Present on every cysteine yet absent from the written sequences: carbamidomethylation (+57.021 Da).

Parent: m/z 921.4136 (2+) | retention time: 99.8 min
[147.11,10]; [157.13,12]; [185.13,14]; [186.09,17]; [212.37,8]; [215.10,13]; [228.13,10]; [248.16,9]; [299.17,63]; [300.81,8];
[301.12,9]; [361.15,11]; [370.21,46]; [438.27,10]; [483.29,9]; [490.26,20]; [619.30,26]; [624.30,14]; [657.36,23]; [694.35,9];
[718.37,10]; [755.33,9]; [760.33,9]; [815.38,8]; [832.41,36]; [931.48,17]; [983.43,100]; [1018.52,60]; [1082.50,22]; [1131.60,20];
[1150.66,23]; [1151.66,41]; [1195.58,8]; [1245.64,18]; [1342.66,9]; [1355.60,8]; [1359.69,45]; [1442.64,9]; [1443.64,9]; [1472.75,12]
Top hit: VDGQSCLVPMMYQEGK
Certainty: 99%
Mods: only the fixed ones; Monoisotopic mass: 1840.8158 Da; Precursor error: -1.7 ppm; Explained intensity: 28%; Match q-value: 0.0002; Neutral mass: 1840.813 Da; Order taken from the database: V1-D2, G3-Q4, P9-M10, Y12-G15
Fragment assignments:
983.43 y8
1082.50 y9
624.30 y5
215.10 b2
361.15 SCL internal
147.11 y1
755.33 y6
1443.64 y12 isotope
1442.64 y12
301.12 DGQ internal
760.33 b7
1355.60 y11
1195.58 y10
Likely co-fragmented peptide: ALNALNNLSVNVENQTK, charge 2, m/z 921.49; its peaks: b2 185.13, y2 248.16, b3 299.17, b4 370.21, b5 483.29, y4 490.26, y5 619.30, y6 718.37, y7 832.41, y8 931.48, y9 1018.52, y10 1131.60, y11 1245.64, y12 1359.69

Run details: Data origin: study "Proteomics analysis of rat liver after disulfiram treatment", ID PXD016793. This sample is of Rattus norvegicus origin. Sample details: strain: Sprague-Dawley; material: liver; treatment: none (standard diet alone); dose: 0 mg/kg body weight; medium: standard diet; time: 12 weeks. For digestion, trypsin was used. For these measurements the instrument was Q Exactive and fragmentation was done by HCD.